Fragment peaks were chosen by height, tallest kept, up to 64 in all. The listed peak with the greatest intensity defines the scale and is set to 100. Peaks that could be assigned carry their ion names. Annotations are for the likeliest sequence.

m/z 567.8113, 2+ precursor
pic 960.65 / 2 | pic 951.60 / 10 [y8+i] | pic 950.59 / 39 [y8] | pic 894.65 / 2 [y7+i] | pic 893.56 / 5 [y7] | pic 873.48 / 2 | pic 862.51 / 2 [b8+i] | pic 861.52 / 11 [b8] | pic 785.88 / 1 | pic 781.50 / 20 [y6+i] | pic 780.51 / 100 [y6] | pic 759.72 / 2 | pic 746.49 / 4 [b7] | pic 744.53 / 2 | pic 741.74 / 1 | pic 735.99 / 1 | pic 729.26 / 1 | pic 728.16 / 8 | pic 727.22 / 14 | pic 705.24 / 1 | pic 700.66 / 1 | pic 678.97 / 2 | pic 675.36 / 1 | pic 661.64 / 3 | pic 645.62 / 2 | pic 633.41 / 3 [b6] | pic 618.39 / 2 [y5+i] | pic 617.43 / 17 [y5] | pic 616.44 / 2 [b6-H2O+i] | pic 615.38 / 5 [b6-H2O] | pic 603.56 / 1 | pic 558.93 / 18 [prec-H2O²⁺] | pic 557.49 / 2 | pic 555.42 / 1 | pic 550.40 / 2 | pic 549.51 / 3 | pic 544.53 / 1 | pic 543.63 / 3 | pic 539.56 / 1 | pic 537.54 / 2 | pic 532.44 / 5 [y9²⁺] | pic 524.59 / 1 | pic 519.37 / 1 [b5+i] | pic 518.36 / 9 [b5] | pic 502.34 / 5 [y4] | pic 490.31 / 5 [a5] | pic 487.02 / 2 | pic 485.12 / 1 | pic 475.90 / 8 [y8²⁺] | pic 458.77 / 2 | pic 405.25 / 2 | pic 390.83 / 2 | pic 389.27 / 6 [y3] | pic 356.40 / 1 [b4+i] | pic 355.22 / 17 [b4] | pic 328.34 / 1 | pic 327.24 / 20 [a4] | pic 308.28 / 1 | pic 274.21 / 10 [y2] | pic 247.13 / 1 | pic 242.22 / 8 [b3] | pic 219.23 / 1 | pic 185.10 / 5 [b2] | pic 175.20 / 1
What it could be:
* ALGIYDIDVR, probability 99%
Modified residues: none | Elemental formula: C51H83N13O16 | Monoisotopic mass: 1133.6081 Da | Precursor error: -0.0 ppm | Matched intensity: 82% | Cleavages seen: 8 of 9 | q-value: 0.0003 | Measured neutral mass: 1133.608 Da

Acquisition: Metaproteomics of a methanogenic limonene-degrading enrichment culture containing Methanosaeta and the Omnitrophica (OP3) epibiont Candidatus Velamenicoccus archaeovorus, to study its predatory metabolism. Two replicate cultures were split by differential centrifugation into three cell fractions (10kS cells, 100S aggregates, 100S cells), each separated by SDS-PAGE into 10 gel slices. The sample: run type: fraction series; organism: Methanosaeta and Candidatus Velamenicoccus archaeovorus (enrichment culture); material: cells; medium: methanogenic medium with limonene as carbon source; fraction: gel slice 10. Digested with trypsin. Note that the data were acquired on LTQ Orbitrap Velos with CID fragmentation. The fragment scans are low resolution (about ±0.5 m/z).